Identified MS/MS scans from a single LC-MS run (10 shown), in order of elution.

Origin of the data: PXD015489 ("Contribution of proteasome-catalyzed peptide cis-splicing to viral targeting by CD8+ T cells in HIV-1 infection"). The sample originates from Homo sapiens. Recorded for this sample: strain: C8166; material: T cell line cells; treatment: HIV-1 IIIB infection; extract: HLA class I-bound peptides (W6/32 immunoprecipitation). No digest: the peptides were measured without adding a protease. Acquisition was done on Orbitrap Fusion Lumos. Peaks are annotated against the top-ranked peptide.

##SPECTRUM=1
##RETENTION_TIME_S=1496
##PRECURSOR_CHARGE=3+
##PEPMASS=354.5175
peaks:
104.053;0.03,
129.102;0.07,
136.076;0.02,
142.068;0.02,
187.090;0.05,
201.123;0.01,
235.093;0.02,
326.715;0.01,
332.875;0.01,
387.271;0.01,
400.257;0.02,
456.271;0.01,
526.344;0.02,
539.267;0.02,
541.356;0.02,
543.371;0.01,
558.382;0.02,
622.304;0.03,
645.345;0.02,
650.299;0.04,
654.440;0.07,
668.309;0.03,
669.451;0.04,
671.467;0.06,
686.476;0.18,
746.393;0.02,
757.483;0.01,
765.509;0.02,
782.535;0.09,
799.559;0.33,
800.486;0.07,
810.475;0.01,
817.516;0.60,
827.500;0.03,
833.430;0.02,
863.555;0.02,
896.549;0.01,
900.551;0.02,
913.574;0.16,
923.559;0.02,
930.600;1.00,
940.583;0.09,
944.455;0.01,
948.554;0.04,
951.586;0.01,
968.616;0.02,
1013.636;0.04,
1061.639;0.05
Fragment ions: 645.345 -> y5+, 746.393 -> y6+, 833.430 -> y7+, 944.455 -> y8-H2O+, 201.123 -> a2+, 136.076 -> immonium Y
First choice: VESTGRHIY (90%)
Modified residues: none
Calculated monoisotopic mass: 1060.5302 Da
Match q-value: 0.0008

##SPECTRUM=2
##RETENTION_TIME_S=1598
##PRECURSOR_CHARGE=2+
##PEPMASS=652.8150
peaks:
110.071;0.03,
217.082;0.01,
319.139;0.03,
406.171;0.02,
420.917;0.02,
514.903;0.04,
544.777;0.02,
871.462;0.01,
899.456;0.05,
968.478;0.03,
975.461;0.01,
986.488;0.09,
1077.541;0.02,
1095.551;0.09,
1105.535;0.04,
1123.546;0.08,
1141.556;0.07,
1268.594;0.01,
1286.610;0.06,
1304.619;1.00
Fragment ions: 319.139 -> y2+, 406.171 -> y3+, 975.461 -> y8+, 544.777 -> y9++, 217.082 -> b2+, 899.456 -> b8+, 986.488 -> b9+, 1123.546 -> b10+, 968.478 -> b9-H2O+, 1105.535 -> b10-H2O+, 871.462 -> a8+, 1095.551 -> a10+, 1304.619 -> prec+, 110.071 -> immonium H
First choice: SELQREGVSHY (99%)
Modified residues: none
Calculated monoisotopic mass: 1303.6157 Da
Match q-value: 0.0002

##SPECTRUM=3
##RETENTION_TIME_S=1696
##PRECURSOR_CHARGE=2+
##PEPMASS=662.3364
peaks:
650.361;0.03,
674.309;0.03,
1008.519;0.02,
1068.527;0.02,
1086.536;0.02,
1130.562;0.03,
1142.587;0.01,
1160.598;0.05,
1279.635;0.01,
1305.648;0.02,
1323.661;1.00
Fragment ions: 650.361 -> y5+, 1008.519 -> y8+, 674.309 -> b6+, 1142.587 -> b10+, 1323.661 -> prec+
First choice: VTDRSDARLQY (90%)
Modified residues: none
Calculated monoisotopic mass: 1322.6579 Da
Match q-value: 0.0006

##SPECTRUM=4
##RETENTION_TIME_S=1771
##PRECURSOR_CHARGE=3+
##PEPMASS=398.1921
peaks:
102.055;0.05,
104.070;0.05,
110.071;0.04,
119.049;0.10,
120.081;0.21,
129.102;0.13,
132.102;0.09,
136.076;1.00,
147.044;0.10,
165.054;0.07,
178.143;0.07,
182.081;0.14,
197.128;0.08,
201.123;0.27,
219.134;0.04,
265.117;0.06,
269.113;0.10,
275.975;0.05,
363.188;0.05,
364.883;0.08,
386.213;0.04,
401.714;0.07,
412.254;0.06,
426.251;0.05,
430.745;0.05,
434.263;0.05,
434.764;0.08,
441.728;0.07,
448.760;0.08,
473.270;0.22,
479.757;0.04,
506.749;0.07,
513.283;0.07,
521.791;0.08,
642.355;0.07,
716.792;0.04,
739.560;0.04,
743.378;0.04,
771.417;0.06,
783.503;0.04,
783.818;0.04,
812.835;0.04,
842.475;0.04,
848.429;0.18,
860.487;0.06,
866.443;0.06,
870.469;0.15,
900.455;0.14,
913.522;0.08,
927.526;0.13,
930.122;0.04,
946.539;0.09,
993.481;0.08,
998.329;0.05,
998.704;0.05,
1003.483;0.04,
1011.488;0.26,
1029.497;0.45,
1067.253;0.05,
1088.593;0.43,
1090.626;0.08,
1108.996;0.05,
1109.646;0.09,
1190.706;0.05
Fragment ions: 182.081 -> y1+, 269.113 -> y2+, 771.417 -> y6+, 386.213 -> y6++, 900.455 -> y7+, 1029.497 -> y8+, 1011.488 -> b8+, 441.728 -> y7-H2O++, 993.481 -> b8-H2O+, 265.117 -> a2+, 102.055 -> immonium E, 120.081 -> immonium F, 136.076 -> immonium Y
First choice: YEEARKFSY (99%)
Modified residues: none
Calculated monoisotopic mass: 1191.5560 Da
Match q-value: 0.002

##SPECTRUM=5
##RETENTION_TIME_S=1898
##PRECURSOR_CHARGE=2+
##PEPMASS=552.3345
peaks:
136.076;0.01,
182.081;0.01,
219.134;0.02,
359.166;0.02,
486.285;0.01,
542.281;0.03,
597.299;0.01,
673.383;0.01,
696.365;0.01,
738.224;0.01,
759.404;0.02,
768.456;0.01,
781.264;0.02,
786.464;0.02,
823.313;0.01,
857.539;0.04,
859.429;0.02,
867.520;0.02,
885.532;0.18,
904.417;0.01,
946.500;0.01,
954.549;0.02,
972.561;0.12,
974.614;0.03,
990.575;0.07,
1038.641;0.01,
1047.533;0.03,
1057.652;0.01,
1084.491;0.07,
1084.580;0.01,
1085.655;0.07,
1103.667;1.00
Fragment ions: 219.134 -> y2+, 974.614 -> y8+, 673.383 -> b5+, 786.464 -> b6+, 885.532 -> b7+, 972.561 -> b8+, 768.456 -> b6-H2O+, 867.520 -> b7-H2O+, 954.549 -> b8-H2O+, 857.539 -> a7+
First choice: ERMKKLVSI (95%)
Modified residues: none
Calculated monoisotopic mass: 1102.6533 Da
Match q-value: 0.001

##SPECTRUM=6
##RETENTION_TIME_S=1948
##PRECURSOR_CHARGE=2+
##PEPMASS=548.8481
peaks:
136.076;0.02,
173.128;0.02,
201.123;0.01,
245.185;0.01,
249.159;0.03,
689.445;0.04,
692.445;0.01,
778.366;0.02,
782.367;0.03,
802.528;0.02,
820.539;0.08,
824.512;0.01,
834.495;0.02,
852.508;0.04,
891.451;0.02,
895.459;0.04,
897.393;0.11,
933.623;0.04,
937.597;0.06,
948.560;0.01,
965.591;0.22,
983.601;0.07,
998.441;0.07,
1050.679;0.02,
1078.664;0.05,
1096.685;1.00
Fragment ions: 245.185 -> y2+, 692.445 -> y5+, 820.539 -> y6+, 933.623 -> y7+, 689.445 -> b5+, 852.508 -> b6+, 965.591 -> b7+, 834.495 -> b6-H2O+, 948.560 -> b7-NH3+, 249.159 -> a2+, 824.512 -> a6+, 937.597 -> a7+, 1096.685 -> prec+, 136.076 -> immonium Y
First choice: YLKRKYLL (98%)
Modified residues: none
Calculated monoisotopic mass: 1095.6805 Da
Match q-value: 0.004

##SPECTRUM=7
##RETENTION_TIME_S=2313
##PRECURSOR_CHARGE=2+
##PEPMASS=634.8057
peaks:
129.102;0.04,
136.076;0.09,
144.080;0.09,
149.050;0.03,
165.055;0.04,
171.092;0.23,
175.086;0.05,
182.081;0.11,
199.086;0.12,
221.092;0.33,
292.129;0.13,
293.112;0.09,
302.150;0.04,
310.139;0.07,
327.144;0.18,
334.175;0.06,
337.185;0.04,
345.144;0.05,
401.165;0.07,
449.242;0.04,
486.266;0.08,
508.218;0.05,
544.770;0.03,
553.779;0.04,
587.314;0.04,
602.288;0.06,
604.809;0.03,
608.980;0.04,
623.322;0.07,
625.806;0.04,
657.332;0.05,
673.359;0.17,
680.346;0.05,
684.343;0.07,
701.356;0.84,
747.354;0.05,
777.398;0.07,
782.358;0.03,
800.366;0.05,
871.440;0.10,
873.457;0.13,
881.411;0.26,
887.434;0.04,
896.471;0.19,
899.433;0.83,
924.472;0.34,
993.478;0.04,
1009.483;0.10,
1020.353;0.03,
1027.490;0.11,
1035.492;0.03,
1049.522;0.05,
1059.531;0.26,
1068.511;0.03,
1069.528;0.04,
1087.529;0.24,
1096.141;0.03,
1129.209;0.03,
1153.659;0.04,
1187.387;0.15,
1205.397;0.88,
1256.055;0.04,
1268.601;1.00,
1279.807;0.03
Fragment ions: 182.081 -> y1+, 345.144 -> y2+, 486.266 -> b4+, 623.322 -> b5+, 680.346 -> b6+, 777.398 -> b7+, 924.472 -> b8+, 1087.529 -> b9+, 1069.528 -> b9-H2O+, 896.471 -> a8+, 1059.531 -> a9+, 625.806 -> prec-H2O++, 1268.601 -> prec+, 136.076 -> immonium Y
First choice: SELRHGPFYY (90%)
Modified residues: none
Calculated monoisotopic mass: 1267.5986 Da
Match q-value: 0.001

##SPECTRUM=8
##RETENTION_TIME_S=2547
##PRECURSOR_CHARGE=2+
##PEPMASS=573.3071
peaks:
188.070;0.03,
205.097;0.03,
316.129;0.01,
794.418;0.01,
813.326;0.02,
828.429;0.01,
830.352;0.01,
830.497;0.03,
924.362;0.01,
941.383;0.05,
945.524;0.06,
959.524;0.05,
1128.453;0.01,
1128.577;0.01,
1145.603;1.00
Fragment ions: 205.097 -> y1+, 830.497 -> y6+, 945.524 -> y7+, 828.429 -> b7+, 1145.603 -> prec+
First choice: AEDRSLRIW (90%)
Modified residues: none
Calculated monoisotopic mass: 1144.5989 Da
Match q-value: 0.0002

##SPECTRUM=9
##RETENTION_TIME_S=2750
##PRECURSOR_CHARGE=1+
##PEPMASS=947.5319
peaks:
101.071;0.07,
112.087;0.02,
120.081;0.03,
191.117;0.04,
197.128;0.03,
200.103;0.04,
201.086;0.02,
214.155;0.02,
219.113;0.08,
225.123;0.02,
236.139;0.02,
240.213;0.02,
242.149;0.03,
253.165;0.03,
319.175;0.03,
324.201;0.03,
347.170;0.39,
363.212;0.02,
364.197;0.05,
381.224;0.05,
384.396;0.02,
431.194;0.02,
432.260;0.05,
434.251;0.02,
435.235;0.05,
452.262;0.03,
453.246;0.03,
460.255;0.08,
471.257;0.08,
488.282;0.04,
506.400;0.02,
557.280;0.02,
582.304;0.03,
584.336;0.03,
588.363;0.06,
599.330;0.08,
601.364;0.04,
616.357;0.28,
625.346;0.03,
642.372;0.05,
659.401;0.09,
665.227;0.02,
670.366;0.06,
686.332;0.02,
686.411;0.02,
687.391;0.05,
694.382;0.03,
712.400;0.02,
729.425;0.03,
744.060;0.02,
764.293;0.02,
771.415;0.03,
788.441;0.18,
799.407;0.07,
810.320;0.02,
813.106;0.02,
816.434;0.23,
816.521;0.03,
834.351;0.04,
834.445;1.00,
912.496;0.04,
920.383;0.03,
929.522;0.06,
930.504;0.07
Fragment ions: 488.282 -> y4+, 601.364 -> y5+, 729.425 -> y6+, 219.113 -> b2+, 347.170 -> b3+, 460.255 -> b4+, 616.357 -> b5+, 687.391 -> b6+, 816.434 -> b7+, 471.257 -> y4-NH3+, 584.336 -> y5-NH3+, 712.400 -> y6-NH3+, 599.330 -> b5-NH3+, 670.366 -> b6-NH3+, 799.407 -> b7-NH3+, 191.117 -> a2+, 319.175 -> a3+, 432.260 -> a4+, 588.363 -> a5+, 659.401 -> a6+, 788.441 -> a7+, 929.522 -> prec-H2O+, 930.504 -> prec-NH3+, 200.103 -> int AQ, 201.086 -> int AE, 214.155 -> int QI-CO, 242.149 -> int QI, 101.071 -> immonium Q, 112.087 -> immonium R-NH3, 120.081 -> immonium F
First choice: FAQIRAEL (99%)
Modified residues: none
Calculated monoisotopic mass: 946.5236 Da
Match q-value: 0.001

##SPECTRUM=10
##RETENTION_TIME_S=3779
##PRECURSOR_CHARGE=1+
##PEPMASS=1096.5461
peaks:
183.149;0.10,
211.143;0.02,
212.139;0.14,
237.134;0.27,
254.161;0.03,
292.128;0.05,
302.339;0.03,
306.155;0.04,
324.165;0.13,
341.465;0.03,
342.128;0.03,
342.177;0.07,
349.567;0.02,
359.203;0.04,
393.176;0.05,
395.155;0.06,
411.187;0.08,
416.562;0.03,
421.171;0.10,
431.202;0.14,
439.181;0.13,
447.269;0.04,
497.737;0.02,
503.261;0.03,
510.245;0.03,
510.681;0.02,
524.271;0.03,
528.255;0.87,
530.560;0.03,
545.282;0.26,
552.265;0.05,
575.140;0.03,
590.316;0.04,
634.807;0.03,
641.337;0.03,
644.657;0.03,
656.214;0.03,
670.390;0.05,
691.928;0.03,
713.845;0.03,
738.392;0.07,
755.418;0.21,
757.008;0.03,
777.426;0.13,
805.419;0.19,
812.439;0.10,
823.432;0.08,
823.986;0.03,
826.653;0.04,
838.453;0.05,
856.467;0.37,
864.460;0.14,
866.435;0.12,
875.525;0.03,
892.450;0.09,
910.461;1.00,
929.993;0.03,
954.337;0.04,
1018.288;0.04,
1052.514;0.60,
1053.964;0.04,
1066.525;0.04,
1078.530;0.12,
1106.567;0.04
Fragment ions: 292.128 -> y2+, 545.282 -> y4+, 755.418 -> y6+, 856.467 -> y7+, 342.128 -> b3+, 439.181 -> b4+, 552.265 -> b5+, 805.419 -> b7+, 892.450 -> b8+, 528.255 -> y4-NH3+, 641.337 -> y5-NH3+, 738.392 -> y6-NH3+, 838.453 -> y7-H2O+, 421.171 -> b4-H2O+, 411.187 -> a4+, 524.271 -> a5+, 777.426 -> a7+, 864.460 -> a8+, 1078.530 -> prec-H2O+
First choice: [Gln->pyro-Glu]-QETPLPRSW (99%)
Modified residues: cyclisation to pyroglutamate on the N-terminus
Calculated monoisotopic mass: 1095.5349 Da
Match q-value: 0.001